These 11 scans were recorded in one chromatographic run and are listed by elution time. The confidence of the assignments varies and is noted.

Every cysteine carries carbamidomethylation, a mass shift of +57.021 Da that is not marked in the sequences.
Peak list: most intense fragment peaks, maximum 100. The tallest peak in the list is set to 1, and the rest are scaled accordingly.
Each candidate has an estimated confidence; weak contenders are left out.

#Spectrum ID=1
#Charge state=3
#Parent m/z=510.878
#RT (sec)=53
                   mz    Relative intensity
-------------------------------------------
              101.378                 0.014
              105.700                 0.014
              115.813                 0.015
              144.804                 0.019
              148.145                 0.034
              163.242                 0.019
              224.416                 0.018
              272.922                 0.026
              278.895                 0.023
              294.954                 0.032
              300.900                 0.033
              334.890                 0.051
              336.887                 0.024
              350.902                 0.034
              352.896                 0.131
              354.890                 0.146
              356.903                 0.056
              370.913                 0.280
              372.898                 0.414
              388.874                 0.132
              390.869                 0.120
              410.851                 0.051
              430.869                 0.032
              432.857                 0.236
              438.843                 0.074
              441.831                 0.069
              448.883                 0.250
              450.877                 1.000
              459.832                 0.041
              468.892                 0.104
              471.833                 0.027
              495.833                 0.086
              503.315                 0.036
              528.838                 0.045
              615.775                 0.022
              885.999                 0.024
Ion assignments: no ion series assigned
Assignment: unknown
Observed mass: 1529.612 Da

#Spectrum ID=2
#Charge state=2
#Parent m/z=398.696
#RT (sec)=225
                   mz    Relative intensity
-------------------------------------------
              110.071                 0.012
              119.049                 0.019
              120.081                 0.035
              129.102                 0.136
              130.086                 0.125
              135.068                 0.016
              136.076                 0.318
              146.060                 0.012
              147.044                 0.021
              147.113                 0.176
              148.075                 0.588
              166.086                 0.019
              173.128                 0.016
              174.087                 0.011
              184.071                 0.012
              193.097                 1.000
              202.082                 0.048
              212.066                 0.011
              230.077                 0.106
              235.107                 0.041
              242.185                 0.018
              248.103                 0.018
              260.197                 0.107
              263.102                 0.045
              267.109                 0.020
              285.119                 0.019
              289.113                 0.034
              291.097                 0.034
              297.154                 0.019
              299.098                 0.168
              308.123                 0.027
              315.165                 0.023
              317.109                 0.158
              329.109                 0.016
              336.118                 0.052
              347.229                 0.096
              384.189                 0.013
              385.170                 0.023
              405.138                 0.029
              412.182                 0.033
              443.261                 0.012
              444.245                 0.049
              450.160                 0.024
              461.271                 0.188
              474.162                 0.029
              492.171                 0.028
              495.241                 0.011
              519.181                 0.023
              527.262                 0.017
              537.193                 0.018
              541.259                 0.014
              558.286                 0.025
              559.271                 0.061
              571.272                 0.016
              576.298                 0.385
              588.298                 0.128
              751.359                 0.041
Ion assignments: no ion series assigned
Assignment: not identified
Observed mass: 795.377 Da

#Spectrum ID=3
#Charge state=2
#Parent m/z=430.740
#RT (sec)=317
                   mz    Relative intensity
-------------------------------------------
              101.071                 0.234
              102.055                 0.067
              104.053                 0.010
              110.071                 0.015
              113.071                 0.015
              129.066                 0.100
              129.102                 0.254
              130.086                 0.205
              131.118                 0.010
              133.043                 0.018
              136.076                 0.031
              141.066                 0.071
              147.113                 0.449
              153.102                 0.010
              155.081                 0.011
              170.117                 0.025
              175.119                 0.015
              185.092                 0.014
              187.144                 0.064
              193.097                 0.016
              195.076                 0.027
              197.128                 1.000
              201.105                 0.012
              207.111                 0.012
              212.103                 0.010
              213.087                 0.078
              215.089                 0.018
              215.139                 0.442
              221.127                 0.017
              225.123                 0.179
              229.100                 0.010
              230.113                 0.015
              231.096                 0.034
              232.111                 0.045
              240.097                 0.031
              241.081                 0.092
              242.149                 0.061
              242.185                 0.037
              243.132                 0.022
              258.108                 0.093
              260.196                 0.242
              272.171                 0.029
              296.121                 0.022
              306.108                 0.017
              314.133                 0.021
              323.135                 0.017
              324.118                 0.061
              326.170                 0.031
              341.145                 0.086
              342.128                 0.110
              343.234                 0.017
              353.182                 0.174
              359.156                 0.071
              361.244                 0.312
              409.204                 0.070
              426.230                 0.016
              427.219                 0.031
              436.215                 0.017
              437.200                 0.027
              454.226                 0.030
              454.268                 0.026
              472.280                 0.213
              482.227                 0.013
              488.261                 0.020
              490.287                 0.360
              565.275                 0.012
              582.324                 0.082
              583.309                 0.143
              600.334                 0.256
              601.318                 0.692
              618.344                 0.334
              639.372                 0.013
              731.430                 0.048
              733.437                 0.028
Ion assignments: 147.113 -> y1 +K, 260.196 -> y2 +L, 361.244 -> y3 +T, 490.287 -> y4 +E, 618.344 -> y5 +Q, 731.430 -> y6 +L, 243.132 -> b2 +EL, 129.102 -> y1-H2O, 130.086 -> y1-NH3, 242.185 -> y2-H2O, 343.234 -> y3-H2O, 472.280 -> y4-H2O, 600.334 -> y5-H2O, 601.318 -> y5-NH3, 225.123 -> b2-H2O, 353.182 -> b3-H2O, 482.227 -> b4-H2O, 102.055 -> a1, 215.139 -> a2, 213.087 -> internal ET-H2O, 230.113 -> internal QE-CO, 231.096 -> internal ET, 240.097 -> internal QE-H2O, 242.149 -> internal LQ, 258.108 -> internal QE, 341.145 -> internal QET-H2O, 359.156 -> internal QET, 101.071 -> Imm-Q
Assignment: ELQETLK [0.95]
Calculated mass: 859.4651 Da; Observed mass: 859.465 Da

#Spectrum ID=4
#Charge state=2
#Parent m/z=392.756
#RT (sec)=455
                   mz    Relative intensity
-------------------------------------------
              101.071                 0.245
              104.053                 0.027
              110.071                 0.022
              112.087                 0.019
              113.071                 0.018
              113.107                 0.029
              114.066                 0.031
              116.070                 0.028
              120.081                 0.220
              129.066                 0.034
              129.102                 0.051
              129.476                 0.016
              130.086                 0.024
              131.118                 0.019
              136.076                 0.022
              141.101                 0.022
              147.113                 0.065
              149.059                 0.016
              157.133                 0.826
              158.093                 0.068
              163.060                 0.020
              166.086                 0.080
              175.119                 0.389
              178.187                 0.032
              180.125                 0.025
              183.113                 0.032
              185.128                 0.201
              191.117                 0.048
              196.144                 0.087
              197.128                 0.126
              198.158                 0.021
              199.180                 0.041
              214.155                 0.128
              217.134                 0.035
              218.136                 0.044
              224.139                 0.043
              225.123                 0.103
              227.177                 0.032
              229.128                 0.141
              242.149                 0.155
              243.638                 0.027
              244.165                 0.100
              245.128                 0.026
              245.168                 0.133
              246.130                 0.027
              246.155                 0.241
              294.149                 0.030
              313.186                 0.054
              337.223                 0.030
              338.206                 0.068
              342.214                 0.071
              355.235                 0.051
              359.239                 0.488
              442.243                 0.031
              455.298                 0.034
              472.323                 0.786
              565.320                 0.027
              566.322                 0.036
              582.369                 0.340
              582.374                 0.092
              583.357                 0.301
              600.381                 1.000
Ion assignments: 175.119 -> y1 +R, 246.155 -> y2 +A, 359.239 -> y3 +I, 472.323 -> y4 +I, 600.381 -> y5 +Q, 185.128 -> b2 +AL, 313.186 -> b3 +Q, 158.093 -> y1-NH3, 229.128 -> y2-NH3, 342.214 -> y3-NH3, 455.298 -> y4-NH3, 583.357 -> y5-NH3, 157.133 -> a2, 214.155 -> internal LQ-CO, 242.149 -> internal LQ, 355.235 -> internal LQI, 101.071 -> Imm-Q, 112.087 -> Imm-R-NH3
Assignment: ALQIIAR [0.50] / AIQLIAR [0.15] / ALQLLAR [0.15] / something unlisted [0.20]
Observed mass: 783.497 Da

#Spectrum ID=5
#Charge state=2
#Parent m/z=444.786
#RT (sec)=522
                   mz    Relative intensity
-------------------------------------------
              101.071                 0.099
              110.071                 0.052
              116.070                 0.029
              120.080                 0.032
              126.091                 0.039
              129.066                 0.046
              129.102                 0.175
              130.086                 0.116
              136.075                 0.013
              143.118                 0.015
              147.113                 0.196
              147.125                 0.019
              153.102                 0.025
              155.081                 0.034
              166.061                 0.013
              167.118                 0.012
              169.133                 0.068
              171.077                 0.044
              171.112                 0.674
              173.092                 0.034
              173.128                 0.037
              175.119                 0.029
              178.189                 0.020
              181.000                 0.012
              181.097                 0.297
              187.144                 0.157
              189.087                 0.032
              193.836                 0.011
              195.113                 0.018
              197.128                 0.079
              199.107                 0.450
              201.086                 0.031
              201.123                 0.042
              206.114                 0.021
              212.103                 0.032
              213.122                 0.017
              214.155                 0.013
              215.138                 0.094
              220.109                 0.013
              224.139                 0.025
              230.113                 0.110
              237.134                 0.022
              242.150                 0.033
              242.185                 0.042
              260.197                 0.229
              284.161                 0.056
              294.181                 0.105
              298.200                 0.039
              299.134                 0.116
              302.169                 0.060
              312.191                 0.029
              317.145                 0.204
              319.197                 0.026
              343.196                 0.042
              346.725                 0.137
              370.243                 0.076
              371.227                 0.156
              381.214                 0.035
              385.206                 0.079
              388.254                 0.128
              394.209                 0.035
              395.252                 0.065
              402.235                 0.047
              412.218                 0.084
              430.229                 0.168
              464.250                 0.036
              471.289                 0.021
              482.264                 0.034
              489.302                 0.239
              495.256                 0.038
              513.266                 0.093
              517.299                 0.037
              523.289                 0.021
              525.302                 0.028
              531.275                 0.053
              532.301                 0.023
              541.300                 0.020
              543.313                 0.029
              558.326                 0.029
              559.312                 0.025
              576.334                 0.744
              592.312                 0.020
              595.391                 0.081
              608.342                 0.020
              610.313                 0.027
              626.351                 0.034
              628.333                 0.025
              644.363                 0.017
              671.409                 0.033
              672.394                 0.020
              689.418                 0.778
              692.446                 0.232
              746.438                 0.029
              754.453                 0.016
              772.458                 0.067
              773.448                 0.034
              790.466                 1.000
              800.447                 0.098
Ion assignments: no ion series assigned
Assignment: unassigned
Observed mass: 887.557 Da

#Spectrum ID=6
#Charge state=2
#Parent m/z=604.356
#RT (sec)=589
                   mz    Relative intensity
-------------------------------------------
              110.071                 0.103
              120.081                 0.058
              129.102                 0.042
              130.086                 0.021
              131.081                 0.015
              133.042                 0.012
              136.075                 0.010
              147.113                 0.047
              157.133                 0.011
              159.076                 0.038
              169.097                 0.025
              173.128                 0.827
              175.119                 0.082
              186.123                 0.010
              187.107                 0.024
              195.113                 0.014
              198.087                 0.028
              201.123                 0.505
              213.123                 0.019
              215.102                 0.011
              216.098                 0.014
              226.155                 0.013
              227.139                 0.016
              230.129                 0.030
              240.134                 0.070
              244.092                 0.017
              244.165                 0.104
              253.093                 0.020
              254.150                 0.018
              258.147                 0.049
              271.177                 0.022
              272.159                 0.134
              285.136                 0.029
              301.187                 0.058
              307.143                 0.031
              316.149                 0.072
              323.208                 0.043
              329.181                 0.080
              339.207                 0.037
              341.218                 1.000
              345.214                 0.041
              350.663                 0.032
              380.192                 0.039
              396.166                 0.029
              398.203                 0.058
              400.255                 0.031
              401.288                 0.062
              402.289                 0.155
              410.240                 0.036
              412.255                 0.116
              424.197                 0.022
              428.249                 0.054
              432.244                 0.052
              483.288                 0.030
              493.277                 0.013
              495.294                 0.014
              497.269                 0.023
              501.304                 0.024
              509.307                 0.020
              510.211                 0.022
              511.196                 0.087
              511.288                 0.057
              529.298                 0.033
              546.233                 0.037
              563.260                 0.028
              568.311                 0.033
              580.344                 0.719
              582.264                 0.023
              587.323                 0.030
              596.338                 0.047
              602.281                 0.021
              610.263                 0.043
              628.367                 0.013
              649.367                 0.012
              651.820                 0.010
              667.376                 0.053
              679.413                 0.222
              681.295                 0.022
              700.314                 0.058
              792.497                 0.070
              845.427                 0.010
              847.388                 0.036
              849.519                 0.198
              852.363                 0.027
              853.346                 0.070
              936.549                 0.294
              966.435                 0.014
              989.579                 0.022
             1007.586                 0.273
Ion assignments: no ion series assigned
Assignment: no peptide assigned
Observed mass: 1206.697 Da

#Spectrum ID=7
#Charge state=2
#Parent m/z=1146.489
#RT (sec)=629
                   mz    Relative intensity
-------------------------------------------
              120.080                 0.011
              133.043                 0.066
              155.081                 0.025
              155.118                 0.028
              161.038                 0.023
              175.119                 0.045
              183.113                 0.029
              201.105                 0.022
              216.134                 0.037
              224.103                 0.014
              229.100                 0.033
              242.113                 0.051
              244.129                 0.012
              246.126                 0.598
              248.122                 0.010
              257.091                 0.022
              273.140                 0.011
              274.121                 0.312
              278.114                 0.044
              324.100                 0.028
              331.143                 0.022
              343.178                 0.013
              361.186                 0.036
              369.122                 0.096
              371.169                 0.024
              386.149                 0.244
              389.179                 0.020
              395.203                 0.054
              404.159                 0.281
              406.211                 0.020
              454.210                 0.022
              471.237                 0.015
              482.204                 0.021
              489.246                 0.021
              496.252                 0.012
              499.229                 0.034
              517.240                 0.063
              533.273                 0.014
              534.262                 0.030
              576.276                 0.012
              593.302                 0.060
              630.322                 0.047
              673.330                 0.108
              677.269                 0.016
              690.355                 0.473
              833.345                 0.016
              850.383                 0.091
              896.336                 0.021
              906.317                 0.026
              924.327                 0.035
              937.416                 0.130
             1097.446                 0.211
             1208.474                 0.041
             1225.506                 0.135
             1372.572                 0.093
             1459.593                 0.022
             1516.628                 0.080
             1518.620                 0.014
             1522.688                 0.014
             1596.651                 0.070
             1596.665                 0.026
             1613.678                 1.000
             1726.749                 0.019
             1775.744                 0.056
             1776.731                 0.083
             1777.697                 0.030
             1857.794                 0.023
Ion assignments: no ion series assigned
Assignment: unidentified
Observed mass: 2290.963 Da

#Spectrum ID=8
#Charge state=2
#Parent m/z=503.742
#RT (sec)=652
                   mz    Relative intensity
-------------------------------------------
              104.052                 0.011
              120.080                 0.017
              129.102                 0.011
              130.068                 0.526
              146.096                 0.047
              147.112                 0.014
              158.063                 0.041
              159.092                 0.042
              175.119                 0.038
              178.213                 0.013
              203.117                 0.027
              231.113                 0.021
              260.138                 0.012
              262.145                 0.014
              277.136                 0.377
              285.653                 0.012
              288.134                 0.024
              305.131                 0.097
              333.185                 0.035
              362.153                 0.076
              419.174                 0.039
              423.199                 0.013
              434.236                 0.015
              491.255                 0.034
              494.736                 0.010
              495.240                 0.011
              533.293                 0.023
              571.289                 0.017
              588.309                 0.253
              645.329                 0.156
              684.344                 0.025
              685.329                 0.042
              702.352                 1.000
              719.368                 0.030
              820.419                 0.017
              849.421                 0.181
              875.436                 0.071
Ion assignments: no ion series assigned
Assignment: unidentified
Observed mass: 1005.469 Da

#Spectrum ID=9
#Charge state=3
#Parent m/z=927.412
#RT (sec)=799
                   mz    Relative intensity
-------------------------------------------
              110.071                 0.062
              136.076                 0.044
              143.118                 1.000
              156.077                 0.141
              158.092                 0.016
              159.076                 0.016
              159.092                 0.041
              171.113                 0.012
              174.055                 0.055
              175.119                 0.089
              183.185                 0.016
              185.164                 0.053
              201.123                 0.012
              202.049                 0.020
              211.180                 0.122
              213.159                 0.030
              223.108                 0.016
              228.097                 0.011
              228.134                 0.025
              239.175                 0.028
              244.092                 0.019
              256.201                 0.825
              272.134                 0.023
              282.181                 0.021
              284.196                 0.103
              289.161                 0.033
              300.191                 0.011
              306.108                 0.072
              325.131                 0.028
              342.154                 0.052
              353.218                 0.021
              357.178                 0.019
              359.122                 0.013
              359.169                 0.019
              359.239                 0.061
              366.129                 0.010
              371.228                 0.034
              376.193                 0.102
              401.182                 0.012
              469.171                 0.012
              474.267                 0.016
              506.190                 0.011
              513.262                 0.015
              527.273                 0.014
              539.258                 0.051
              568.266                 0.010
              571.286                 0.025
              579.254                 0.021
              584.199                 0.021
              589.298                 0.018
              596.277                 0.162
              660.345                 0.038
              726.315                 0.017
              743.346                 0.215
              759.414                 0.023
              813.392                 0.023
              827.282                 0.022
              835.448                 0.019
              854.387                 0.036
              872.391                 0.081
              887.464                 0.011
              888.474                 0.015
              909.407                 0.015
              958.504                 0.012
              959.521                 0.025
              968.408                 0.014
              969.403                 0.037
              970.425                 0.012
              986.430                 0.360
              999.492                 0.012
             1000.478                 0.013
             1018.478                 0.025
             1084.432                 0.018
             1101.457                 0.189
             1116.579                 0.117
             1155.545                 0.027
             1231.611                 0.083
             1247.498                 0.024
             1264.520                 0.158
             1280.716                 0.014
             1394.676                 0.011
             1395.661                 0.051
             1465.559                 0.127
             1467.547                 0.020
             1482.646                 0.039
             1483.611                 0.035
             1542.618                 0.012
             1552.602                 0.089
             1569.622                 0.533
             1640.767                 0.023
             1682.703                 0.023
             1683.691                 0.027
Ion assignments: no ion series assigned
Assignment: no reliable match
Observed mass: 2779.214 Da

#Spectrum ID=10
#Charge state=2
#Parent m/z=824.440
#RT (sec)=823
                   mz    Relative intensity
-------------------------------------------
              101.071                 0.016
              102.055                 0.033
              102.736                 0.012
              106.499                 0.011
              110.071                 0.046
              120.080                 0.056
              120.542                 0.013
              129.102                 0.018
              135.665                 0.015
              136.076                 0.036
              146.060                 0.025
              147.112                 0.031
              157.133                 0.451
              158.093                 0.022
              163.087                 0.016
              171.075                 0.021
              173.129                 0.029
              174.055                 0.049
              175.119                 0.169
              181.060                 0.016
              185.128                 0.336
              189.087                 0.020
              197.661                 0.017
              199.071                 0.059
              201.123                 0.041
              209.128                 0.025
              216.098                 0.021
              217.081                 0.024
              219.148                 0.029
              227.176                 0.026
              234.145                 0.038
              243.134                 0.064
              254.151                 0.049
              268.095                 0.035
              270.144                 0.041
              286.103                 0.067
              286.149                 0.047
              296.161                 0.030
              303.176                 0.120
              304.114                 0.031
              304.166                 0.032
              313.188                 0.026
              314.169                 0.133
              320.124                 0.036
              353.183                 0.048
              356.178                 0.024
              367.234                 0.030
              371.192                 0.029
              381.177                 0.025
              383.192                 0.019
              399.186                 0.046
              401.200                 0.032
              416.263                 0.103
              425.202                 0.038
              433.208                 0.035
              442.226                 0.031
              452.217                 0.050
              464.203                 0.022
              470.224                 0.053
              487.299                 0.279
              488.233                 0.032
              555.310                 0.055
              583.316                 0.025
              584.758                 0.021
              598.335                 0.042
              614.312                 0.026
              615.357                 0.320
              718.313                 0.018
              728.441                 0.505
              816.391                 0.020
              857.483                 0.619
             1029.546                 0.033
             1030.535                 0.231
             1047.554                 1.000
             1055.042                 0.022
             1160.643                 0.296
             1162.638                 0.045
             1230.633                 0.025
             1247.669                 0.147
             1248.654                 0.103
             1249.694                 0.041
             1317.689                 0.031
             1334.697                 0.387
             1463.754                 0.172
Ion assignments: no ion series assigned
Assignment: not identified
Observed mass: 1646.865 Da

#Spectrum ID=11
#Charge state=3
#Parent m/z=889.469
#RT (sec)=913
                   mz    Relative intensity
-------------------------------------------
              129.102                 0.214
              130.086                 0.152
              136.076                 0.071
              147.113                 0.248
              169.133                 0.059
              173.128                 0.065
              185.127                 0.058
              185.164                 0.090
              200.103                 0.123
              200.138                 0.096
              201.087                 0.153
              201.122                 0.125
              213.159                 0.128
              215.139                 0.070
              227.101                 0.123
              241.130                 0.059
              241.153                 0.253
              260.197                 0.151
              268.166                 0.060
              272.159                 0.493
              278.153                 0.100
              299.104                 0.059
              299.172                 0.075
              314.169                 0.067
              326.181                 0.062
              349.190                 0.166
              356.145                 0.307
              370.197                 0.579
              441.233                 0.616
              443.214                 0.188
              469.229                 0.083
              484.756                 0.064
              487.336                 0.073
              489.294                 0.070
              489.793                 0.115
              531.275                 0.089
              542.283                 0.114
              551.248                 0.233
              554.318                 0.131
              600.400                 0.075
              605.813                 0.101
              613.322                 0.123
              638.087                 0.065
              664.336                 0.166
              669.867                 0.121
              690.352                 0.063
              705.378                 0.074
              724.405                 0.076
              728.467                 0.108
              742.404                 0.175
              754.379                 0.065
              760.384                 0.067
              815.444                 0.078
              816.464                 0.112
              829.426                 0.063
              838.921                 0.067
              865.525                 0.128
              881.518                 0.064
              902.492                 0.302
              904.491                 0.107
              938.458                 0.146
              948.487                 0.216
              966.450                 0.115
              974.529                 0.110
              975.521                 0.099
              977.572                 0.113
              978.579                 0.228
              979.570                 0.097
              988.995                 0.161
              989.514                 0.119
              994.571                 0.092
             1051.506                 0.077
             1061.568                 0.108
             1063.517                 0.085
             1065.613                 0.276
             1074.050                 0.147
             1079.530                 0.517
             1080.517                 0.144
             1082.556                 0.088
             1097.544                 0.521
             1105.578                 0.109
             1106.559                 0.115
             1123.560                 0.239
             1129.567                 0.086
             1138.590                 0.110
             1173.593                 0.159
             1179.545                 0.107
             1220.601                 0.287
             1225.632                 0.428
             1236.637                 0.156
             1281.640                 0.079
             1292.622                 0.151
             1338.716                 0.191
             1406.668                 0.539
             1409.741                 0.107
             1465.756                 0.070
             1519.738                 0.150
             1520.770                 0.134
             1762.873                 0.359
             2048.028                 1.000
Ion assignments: no ion series assigned
Assignment: unassigned
Observed mass: 2665.385 Da

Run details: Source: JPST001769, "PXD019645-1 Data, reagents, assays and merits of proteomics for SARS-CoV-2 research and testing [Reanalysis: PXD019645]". The data also served to build spectral libraries for DIA and PRM assays of SARS-CoV-2 proteins. The proteins underwent trypsin digestion. MS/MS acquired on Orbitrap Fusion Lumos.